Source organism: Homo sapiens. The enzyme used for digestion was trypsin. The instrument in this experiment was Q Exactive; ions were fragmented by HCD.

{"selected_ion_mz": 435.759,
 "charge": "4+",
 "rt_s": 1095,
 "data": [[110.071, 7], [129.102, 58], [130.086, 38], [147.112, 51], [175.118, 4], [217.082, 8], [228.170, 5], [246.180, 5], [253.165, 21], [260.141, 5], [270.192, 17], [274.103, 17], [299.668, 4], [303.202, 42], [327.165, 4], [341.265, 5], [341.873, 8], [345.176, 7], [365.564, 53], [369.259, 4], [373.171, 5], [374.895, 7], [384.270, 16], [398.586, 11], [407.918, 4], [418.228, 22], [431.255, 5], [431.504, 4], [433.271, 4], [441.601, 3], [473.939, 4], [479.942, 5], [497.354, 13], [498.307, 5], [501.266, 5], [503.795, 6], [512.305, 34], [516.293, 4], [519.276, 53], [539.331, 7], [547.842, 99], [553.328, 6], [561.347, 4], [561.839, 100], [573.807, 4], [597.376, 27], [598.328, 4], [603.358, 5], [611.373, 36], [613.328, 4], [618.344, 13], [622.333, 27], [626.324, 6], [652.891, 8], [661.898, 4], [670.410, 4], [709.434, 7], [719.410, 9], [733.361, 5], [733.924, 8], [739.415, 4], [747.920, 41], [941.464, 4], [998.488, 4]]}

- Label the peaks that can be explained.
  y(1) +K 147.112
y(2) +V 246.180
y(3) +G 303.202
y(4) +D 418.228
y(5) +T 519.276
y(5)²⁺ 260.141
y(6) +V 618.344
y(10)²⁺ 516.293
y(11)²⁺ +D 573.807
y(12)²⁺ +P 622.333
b(2) +IR 270.192
b(3) +V 369.259
b(4) +K 497.354
b(6) +PD 709.434
b(7)²⁺ +R 433.271
b(9)²⁺ +TG 512.305
b(9)³⁺ 341.873
b(10)²⁺ +V 561.839
b(10)³⁺ 374.895
b(11)²⁺ +V 611.373
b(11)³⁺ 407.918
b(12)²⁺ +T 661.898
b(12)³⁺ 441.601
b(13)²⁺ +D 719.410
b(13)³⁺ 479.942
b(14)²⁺ +G 747.920
y(1)-H2O 129.102
y(1)-NH3 130.086
y(2)-H2O 228.170
y(5)-H2O 501.266
y(12)-H2O²⁺ 613.328
b(2)-NH3 253.165
b(9)-NH3²⁺ 503.795
b(10)-NH3²⁺ 553.328
b(12)-H2O²⁺ 652.891
b(14)-NH3²⁺ 739.415
a(3) 341.265
parent-H2O⁴⁺ 431.255
parent-NH3⁴⁺ 431.504
TD internal 217.082
TDG internal 274.103
VTDG internal 373.171
RVK internal 384.270
PDRTGV internal 626.324

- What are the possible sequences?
  IRVKPDRTGVVTDGVK, 0.99

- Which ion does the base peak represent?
  The peak at m/z 561.839 comes from b(10)²⁺, that is, the first 10 residues (IRVKPDRTGV), charge 2+.

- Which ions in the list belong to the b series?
  b2, b3, b4, b6, b7, b9, b10, b11, b12, b13 and b14.